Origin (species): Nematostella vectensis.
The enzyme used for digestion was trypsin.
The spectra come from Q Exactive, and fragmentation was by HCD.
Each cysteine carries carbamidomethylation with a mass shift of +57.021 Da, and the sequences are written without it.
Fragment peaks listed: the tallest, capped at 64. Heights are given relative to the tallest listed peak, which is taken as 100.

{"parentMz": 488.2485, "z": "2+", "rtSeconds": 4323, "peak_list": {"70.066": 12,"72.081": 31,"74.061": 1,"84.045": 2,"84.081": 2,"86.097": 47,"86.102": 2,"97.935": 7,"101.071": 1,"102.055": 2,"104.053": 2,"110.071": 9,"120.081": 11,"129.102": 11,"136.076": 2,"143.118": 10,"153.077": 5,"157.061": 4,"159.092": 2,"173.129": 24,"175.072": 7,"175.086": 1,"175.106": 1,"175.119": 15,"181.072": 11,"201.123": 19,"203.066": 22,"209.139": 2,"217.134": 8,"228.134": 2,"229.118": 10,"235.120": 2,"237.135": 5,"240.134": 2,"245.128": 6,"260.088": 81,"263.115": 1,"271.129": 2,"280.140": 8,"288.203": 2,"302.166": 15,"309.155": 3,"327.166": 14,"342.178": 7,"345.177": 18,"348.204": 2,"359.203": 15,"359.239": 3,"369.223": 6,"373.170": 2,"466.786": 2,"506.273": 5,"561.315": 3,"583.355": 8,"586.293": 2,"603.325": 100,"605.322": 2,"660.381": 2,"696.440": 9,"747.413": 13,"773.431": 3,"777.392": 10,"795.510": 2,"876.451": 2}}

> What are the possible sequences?
- SDGLPFPSR (firm)

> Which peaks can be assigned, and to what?
mz,ion
175.119,y1
359.203,y3
506.273,y4
603.325,y5
302.166,y5++
773.431,y7
203.066,b2
260.088,b3
373.170,b4
342.178,y3-NH3
586.293,y5-NH3
175.072,a2
345.177,a4
217.134,int PF-CO
245.128,int PF
70.066,immonium P
86.097,immonium L/I
120.081,immonium F

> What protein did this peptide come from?
3-keto-disaccharide hydrolase domain-containing protein (NEMVEDRAFT_v1g246689, A7SQ30), residues 385 to 393.